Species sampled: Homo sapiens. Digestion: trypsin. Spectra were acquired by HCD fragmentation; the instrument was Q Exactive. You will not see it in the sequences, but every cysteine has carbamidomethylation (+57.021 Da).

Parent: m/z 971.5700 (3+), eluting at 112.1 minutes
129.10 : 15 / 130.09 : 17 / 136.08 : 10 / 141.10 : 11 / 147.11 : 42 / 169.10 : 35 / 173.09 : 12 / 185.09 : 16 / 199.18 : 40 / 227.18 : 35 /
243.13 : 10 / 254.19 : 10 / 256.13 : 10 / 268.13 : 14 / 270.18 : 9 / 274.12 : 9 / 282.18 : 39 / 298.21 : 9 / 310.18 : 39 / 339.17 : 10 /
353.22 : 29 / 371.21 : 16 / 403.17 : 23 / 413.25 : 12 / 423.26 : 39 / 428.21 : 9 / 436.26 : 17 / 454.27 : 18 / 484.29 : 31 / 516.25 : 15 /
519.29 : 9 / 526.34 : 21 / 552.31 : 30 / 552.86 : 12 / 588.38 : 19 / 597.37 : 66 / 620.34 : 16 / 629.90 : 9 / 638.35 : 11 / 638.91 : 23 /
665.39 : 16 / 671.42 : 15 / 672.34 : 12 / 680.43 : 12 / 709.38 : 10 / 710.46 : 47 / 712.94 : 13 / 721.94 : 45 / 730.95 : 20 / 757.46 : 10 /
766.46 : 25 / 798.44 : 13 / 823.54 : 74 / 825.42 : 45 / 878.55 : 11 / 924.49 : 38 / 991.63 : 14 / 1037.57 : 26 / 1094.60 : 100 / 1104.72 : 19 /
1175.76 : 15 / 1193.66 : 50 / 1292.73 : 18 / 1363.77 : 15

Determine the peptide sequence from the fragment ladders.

The precursor has m/z 971.5700 and charge 3+, which gives a neutral mass of 2911.688 Da.

From a start of water plus a proton (19.018), the y ions read from the C-terminal end:
y1 147.11: +128.09 = K
y2 310.18: +163.07 = Y
y3 423.26: +113.08 = L/I
y4 552.31: +129.05 = E
y5 665.39: +113.08 = L/I
y6 825.42: +160.03 = C(+57.02)
y7 924.49: +99.07 = V
y8 1037.57: +113.08 = L/I
y9 1094.60: +57.03 = G
y10 1193.66: +99.06 = V
y11 1292.73: +99.07 = V
y12 1363.77: +71.04 = A
Remainder from the last y ion to MH+: 1548.93 = residues not identified by this step

Take a proton (1.007) as the start and read the b series from the N-terminus:
b2 227.18: +226.17 = a mass that would fit L/I + L/I
b3 298.21: +71.03 = A
b5 597.37: +299.16 = perhaps L/I + W (order unknown)
b6 710.46: +113.09 = L/I
b7 823.54: +113.08 = L/I
b9 991.63: +168.09 = perhaps A + P (order unknown)
b10 1104.72: +113.09 = L/I
b11 1175.76: +71.04 = A

Between the cleavages of b 1175.76 and y 1363.77, by the precursor mass: 374.17 = residues not identified by this step

Putting the steps together: <gap 226.17>A<gap 299.16>LL<gap 168.09>LA<gap 374.17>AVVGLVCLELYK. This is not a full sequence. L = Leu or Ile.

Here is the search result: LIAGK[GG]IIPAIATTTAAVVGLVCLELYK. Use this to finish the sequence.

226.17 Da is LI, whose residues add up to 226.168.
299.16 Da is GK[GG], whose residues add up to 299.159.
168.09 Da is PA, whose residues add up to 168.090.
374.17 Da is TTTA, whose residues add up to 374.180.
Total: 2911.682 Da calculated, 2911.688 Da from the precursor.

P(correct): 0.99
Explained peaks: 1094.60 = y9; 823.54 = b7; 597.37 = b5; 1193.66 = y10; 710.46 = b6; 825.42 = y6; 147.11 = y1; 199.18 = a2; 282.18 = IPA internal; 310.18 = y2; 423.26 = y3; 924.49 = y7; 227.18 = b2; 169.10 = PA internal; 484.29 = IAGK[GG] internal; 552.31 = y4; 353.22 = PAIA internal; 1037.57 = y8; 766.46 = b15-H2O++; 403.17 = CLE internal; 638.91 = b12++; 526.34 = GK[GG]II internal; 730.95 = b14-H2O++; 1104.72 = b10; 588.38 = b11++; 454.27 = PAIAT internal; 1292.73 = y11; 130.09 = y1-NH3; 371.21 = AGK[GG] internal; 665.39 = y5; 516.25 = CLEL internal; 129.10 = y1-H2O; 1175.76 = b11; 1363.77 = y12; 991.63 = b9; 413.25 = GK[GG]I internal; 173.09 = AT internal; 680.43 = b13-H2O++; 552.86 = b10++; 638.35 = y11-NH3++; 141.10 = PA-CO internal; 243.13 = LE internal; 136.08 = Imm-Y; 519.29 = y8++; 629.90 = b12-H2O++; 274.12 = CL internal; 270.18 = AVV internal; 298.21 = b3